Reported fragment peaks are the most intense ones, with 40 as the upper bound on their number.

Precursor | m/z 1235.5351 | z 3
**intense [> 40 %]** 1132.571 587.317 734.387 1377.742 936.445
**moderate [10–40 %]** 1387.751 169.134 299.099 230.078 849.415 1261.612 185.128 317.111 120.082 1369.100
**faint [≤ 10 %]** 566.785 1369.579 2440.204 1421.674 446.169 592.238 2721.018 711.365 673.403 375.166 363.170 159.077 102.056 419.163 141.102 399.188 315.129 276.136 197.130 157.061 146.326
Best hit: DNSFQYTIPHDDSLSGSSSASSC(cam)EPVSDFPASFR(+10)
P(correct): 0.90
Alternative assignments: none found
Modified residues: carbamidomethylation on C23 and a heavy SILAC label on R34
Elemental formula: C151[13C]6H228N38[15N]4O60S
Theoretical neutral mass: 3703.5884 Da
Intensity explained: 74%
Bond coverage: 10 of 33
Protein match: Zinc finger protein 512 (ZNF512, Q96ME7)
Residues: 39-72
Measured neutral mass: 3703.583 Da
Order not shown by the fragments: D1-N2, F4-Q5, Y6-C23, P25-V26, P30-F33
Fragment annotation: 1132.57 = y10 | 587.32 = y5 | 734.39 = y6 | 936.45 = y8 | 169.13 = int PV-CO | 299.10 = b3-H2O | 230.08 = b2 | 849.42 = y7 | 1261.61 = y11 | 185.13 = y1 | 317.11 = b3 | 120.08 = immonium F | 566.79 = y10++ | 446.17 = b4-H2O | 592.24 = b5 | 363.17 = int SFQ | 159.08 = int SA | 102.06 = immonium E | 399.19 = int PVSD | 276.14 = int FQ | 197.13 = int PV

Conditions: The sample comes from Homo sapiens. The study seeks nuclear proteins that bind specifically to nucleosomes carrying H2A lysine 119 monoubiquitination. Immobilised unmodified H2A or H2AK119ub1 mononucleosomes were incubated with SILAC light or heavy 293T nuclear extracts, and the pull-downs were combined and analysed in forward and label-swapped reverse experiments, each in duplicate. Sample details: strain: HEK293T; material: nuclear extract pull-down; extract: mononucleosome pull-down, in-gel digest; bait: H2AK119ub1 mononucleosome and unmodified H2A mononucleosome mixed. Peptides were produced with trypsin as the protease. Spectra from Q Exactive, fragmentation method HCD.